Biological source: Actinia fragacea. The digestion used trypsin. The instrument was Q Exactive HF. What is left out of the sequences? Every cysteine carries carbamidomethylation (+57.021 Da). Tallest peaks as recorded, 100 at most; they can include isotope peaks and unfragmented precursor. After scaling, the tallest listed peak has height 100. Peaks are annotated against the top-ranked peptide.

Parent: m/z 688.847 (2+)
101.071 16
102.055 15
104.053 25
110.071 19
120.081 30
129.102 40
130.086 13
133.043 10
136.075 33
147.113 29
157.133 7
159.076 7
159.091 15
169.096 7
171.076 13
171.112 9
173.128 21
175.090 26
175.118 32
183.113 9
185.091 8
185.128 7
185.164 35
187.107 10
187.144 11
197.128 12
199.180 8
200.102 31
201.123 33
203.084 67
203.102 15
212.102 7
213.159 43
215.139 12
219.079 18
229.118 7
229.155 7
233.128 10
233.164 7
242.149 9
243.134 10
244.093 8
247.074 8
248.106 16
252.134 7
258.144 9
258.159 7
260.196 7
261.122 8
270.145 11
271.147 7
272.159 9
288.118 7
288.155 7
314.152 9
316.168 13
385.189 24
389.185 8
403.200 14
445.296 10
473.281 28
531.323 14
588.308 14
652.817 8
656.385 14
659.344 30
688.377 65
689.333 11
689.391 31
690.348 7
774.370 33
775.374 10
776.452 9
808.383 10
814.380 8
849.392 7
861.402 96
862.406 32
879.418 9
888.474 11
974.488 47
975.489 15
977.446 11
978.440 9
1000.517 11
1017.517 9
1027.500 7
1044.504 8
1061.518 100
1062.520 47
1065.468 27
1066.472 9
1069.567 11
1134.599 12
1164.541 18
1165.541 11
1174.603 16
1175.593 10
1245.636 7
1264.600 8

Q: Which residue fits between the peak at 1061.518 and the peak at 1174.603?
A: Gap: 113.085 | Match: leucine or isoleucine (L/I) | Residue mass: 113.084

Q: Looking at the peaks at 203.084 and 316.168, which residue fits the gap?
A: The match is leucine or isoleucine (L/I): gap 113.084, residue mass 113.084.

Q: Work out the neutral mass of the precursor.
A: Multiplying (m/z − 1.00728) by 2 gives a neutral mass of 1375.679 Da.

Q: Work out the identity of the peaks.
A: 175.118 y1+ +R, 473.281 y4+ +ANL, 588.308 y5+ +D, 659.344 y6+ +A, 774.370 y7+ +D, 861.402 y8+ +S, 974.488 y9+ +L, 1061.518 y10+ +S, 1174.603 y11+ +I, 1245.636 y12+ +A, 203.084 b2+ +MA, 316.168 b3+ +I, 403.200 b4+ +S, 385.189 b4-H2O+, 175.090 a2+, 270.145 internal-SLS-H2O, 272.159 internal-AIS, 288.155 internal-SLS, 104.053 imm. M, 775.374 y7+ isotope, 862.406 y8+ isotope, 975.489 y9+ isotope, 1062.520 y10+ isotope

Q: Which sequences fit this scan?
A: MAISLSDADANLR
Match probability: 99%
Runners-up: n/a